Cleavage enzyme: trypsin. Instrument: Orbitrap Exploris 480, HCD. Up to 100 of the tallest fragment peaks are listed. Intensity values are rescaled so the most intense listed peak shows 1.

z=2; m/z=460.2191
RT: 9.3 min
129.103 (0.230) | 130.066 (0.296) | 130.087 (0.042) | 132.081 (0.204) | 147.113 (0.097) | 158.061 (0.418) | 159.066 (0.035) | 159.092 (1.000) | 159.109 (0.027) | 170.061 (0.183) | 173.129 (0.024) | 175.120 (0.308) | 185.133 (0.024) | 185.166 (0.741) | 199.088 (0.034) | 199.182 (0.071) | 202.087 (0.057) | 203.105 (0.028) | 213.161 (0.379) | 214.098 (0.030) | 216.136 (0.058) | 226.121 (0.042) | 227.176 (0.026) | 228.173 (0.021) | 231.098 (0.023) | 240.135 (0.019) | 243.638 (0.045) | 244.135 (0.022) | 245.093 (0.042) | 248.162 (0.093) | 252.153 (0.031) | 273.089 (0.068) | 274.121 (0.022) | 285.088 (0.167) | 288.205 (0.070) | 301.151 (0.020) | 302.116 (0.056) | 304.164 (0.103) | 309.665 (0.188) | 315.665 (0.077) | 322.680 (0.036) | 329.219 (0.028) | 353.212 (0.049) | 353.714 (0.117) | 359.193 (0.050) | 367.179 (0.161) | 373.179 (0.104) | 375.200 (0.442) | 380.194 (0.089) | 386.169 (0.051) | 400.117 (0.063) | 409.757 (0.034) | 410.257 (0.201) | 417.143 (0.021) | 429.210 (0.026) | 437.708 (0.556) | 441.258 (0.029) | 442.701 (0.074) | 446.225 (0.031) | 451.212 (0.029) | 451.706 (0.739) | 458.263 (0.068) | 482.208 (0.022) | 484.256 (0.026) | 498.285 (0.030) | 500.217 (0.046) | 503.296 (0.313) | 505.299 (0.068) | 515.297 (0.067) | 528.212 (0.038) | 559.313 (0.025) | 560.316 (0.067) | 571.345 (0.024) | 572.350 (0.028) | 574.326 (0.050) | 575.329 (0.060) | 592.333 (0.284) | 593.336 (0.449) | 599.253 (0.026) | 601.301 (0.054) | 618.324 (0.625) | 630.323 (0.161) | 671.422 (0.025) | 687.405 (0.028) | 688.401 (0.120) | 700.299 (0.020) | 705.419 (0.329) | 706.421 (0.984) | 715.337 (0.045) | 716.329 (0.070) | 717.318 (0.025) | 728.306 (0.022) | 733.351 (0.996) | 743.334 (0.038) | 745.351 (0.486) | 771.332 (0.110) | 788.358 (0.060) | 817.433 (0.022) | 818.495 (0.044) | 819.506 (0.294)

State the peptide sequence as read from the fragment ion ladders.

Neutral mass 918.424 Da (precursor m/z 460.2191, 2+).

y series read C-terminus first; origin at water plus a proton (19.018):
y1 175.120: +156.102 = R
y2 304.164: +129.044 = E
y3 375.200: +71.036 = A
y4 503.296: +128.096 = K
y5 618.324: +115.028 = D
y6 733.351: +115.027 = D
Mass difference, last y ion to MH+: 186.08 = W

Stepping through the b ions from the N-terminus, beginning from a proton (1.007):
b2 302.116: +301.109 = a gap, perhaps D + W
b3 417.143: +115.027 = D

Calculated mass 918.420 Da; matched peptide WDDKAER.

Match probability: 99%
Matched peaks: Imm-W at 159.092, y1 at 175.120, y4-NH3++ at 243.638, y4++ at 252.153, a2 at 274.121, y5-NH3++ at 301.151, b2 at 302.116, y2 at 304.164, y5++ at 309.665, y6++ at 367.179, y3 at 375.200, b3 at 417.143, p-H2O++ at 451.212, p-NH3++ at 451.706, y4 at 503.296, b4-NH3 at 528.212, b5-NH3 at 599.253, y5-NH3 at 601.301, y5 at 618.324, y6-H2O at 715.337, y6-NH3 at 716.329, y6 at 733.351